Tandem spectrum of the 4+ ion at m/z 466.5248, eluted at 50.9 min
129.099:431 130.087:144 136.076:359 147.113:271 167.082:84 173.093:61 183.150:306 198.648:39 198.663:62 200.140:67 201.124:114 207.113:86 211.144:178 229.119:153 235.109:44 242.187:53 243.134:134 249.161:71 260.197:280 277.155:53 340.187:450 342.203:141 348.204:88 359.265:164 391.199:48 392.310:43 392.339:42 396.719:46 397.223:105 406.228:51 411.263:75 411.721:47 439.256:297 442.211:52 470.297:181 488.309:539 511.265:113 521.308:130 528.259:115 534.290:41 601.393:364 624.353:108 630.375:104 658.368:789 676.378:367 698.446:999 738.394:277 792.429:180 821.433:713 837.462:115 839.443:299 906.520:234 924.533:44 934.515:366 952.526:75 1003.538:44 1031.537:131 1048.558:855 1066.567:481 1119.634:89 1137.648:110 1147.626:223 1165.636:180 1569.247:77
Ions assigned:
mz,ion
698.45,y6+
1048.56,b9-H2O+
658.37,b6-H2O+
821.43,b7-H2O+
488.31,y4+
1066.57,b9+
340.19,internal PIE
676.38,b6+
934.52,b8-H2O+
601.39,y5+
136.08,imm(Y)
183.15,internal PI-CO
839.44,b7+
439.26,internal VPIE
260.20,y2+
738.39,internal PIHYIN
147.11,y1+
1147.63,b10-H2O+
470.30,y4-H2O+
1165.64,b10+
211.14,internal PI
359.27,y3+
229.12,internal EV
130.09,y1-NH3+
342.20,internal IEV
243.13,internal IE
521.31,b5-H2O+
528.26,internal HYIN
201.12,internal EV-CO
511.27,internal PIHY
1137.65,a10+
624.35,internal PIHYI
348.20,internal PIH
952.53,b8+
249.16,internal YI-CO
200.14,internal AK
173.09,a2+
242.19,y2-H2O+
277.16,internal YI
391.20,internal YIN
924.53,a8+
ID: EAKPIHYINVPIEVLK
Confidence: 0.99
Modifications: none | Formula: C88H143N21O23 | Calculated mass: 1862.0666 Da | Error: +1.9 ppm | Matched intensity: 83% | Backbone bonds with an ion: 10 of 15 | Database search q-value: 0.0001 | Order not fixed by the main ion series: E1-H6

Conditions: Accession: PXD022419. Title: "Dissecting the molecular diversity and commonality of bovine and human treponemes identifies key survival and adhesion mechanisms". Recorded for this sample: organism: Treponema phagedenis; material: cell pellet. Proteolysis was carried out with trypsin. The data come from Q Exactive.